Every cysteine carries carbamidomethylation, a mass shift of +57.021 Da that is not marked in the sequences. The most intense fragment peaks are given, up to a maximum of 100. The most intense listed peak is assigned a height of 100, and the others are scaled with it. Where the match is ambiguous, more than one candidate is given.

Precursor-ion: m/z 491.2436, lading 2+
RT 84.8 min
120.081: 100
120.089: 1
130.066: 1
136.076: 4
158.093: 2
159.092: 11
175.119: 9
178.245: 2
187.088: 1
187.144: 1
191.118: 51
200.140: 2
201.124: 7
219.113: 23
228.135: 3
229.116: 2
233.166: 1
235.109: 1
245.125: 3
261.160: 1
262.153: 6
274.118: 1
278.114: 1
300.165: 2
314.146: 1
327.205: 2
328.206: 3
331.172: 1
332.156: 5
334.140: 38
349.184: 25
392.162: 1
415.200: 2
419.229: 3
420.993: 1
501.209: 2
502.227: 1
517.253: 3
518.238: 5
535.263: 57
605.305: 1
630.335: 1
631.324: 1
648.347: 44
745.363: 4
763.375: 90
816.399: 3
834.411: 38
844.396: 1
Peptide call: FADLWSSR 0.50 / FADIWSSR 0.50
Mass alone cannot separate the I and L versions.
Neutral mass: 980.473 Da
Peak annotations, taking the likeliest candidate:
mz,ion
120.081,imm F
158.093,y1-17
159.092,imm W
175.119,y1
191.118,a2
219.113,b2
245.125,y2-17
262.153,y2
274.118,WS internal
331.172,y3-18
332.156,y3-17
334.140,b3
349.184,y3
415.200,DLW internal
502.227,DLWS internal
517.253,y4-18
518.238,y4-17
535.263,y4
630.335,y5-18
631.324,y5-17
648.347,y5
745.363,y6-18
763.375,y6
816.399,y7-18
834.411,y7

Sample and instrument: Origin (species): Moorella thermoacetica ATCC 39073. Sample details: strain: ATCC 39073. For digestion, trypsin was used. The instrument was Orbitrap Fusion Lumos, and the fragmentation method was HCD.